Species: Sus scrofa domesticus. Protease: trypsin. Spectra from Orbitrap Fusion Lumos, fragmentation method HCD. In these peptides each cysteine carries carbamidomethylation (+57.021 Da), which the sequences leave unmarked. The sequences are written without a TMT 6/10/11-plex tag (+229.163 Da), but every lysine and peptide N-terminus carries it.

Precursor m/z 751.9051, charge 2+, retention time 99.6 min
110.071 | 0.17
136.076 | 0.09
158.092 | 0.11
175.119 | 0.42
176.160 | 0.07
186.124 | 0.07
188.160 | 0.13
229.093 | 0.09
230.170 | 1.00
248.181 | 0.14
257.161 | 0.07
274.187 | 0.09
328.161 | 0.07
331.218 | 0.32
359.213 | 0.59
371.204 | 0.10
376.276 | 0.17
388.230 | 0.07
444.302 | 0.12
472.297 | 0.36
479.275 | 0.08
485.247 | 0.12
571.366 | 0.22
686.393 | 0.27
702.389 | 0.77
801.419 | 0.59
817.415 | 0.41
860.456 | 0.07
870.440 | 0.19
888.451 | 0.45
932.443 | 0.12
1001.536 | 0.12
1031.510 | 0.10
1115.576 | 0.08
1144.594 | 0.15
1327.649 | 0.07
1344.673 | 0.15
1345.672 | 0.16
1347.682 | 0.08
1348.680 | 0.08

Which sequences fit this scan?
ELVDDSINNVR
Assignment confidence: 99%

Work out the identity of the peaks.
175.119 y1, 274.187 y2, 388.230 y3, 702.389 y6, 817.415 y7, 932.443 y8, 1031.510 y9, 1144.594 y10, 359.213 b1, 472.297 b2, 571.366 b3, 686.393 b4, 801.419 b5, 888.451 b6, 1001.536 b7, 1115.576 b8, 158.092 y1-17, 257.161 y2-17, 371.204 y3-17, 485.247 y4-17, 870.440 b6-18, 331.218 a1, 444.302 a2, 860.456 a6, 229.093 internal NN, 328.161 internal NNV, 230.170 tag ion